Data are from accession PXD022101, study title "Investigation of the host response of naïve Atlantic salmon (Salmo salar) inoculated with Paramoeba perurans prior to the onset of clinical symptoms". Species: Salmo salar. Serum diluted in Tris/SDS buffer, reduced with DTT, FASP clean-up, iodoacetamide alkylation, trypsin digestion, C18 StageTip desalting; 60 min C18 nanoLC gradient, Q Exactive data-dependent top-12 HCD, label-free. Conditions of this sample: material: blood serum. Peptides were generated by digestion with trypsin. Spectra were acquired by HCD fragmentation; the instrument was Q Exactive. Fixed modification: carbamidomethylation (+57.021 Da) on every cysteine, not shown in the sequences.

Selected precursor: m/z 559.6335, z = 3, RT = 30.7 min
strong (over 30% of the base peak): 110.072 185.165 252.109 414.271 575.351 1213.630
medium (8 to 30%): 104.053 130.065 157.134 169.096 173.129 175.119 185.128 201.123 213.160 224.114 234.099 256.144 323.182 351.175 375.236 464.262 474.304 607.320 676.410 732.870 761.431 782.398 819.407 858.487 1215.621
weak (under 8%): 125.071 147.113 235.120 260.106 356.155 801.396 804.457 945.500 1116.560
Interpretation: IVGGHPGNSPWTVSLR
Confidence: 99%
Alternative assignments: none close
Modified residues: none
Elemental formula: C75H117N23O21
Calculated monoisotopic mass: 1675.8794 Da
Precursor mass error: -0.5 ppm
Cleavages seen: 9 of 15
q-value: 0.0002
Protein match: Hepatocyte growth factor-like protein (LOC106582772, A0A1S3P228)
Organism: Salmo salar
Measured neutral mass: 1675.879 Da
Residues whose order the peaks leave open: G3-H5, P6-S9, S14-L15
Fragment assignments: a2 = 185.165 | y5 = 575.351 | imm H = 110.072 | internal GGH = 252.109 | y11 = 1213.630 | y4 = 474.304 | y1 = 175.119 | y3 = 375.236 | y7 = 858.487 | y6 = 761.431 | b2 = 213.160 | y14^2 = 732.870 | internal VGGH = 351.175 | b5 = 464.262 | y15^2 = 782.398 | y11^2 = 607.320 | b9 = 819.407 | internal TV-CO = 173.129 | internal TV = 201.123 | internal HP = 235.120 | b9-H2O = 801.396 | internal PGNS = 356.155